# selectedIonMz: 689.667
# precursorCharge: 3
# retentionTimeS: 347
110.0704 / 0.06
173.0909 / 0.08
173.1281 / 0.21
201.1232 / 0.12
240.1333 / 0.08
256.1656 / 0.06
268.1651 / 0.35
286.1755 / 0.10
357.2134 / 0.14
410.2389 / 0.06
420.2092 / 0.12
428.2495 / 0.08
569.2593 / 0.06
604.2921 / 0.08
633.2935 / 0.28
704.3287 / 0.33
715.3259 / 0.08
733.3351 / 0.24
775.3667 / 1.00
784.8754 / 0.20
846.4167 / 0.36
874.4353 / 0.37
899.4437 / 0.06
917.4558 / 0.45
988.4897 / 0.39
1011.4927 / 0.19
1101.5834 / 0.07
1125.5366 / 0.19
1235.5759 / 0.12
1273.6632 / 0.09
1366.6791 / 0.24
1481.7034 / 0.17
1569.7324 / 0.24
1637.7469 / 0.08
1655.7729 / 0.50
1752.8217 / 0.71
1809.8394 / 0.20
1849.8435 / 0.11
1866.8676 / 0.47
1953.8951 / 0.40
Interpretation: LSGGPSSDLQNHVAAGSGQER
Match confidence: 0.99
Molecular formula: C83H135N29O33
Theoretical neutral mass: 2065.9777 Da
Measured neutral mass: 2065.979 Da
Stretches of unproven order: L9-Q10, G16-R21
Assignments: {"110.0704": "imm. H", "173.1281": "a2", "201.1232": "b2", "240.1333": "b3-H2O", "633.2935": "y6", "704.3287": "y7", "775.3667": "y8", "784.8754": "y15^2", "874.4353": "y9", "1011.4927": "y10", "1125.5366": "y11", "1235.5759": "y12-H2O", "1366.6791": "y13", "1481.7034": "y14", "1637.7469": "y16-H2O", "1655.7729": "y16", "1752.8217": "y17", "1809.8394": "y18", "1849.8435": "y19-NH3", "1866.8676": "y19", "1953.8951": "y20"}

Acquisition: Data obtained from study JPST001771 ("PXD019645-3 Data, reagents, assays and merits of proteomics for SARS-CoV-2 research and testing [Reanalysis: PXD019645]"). Conditions of this sample: material: cells. Digest: trypsin. Spectra from Orbitrap Fusion Lumos.